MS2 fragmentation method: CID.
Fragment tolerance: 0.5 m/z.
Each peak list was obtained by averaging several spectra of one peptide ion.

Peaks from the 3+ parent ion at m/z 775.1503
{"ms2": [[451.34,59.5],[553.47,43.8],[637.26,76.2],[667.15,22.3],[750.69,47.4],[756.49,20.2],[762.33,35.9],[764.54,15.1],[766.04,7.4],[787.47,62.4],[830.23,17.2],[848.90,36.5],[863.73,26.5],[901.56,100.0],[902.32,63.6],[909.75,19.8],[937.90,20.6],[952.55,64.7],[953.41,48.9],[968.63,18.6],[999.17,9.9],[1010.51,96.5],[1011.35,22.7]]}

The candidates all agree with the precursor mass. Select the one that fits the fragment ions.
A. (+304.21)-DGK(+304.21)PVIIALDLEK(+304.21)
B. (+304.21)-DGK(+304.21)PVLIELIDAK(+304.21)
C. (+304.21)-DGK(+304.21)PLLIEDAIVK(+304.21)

It is B, (+304.21)-DGK(+304.21)PVLIELIDAK(+304.21). How many b and y ions does each candidate match? 4 for A, 9 for B and 3 for C.

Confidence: 99%
Annotation:
451.34 → y(1)
637.26 → y(3)
750.69 → y(4)
863.73 → y(5)
952.55 → y(12)++
909.75 → b(3)
787.47 → b(9)++
901.56 → b(11)++
553.47 → y(7)++ or b(5)++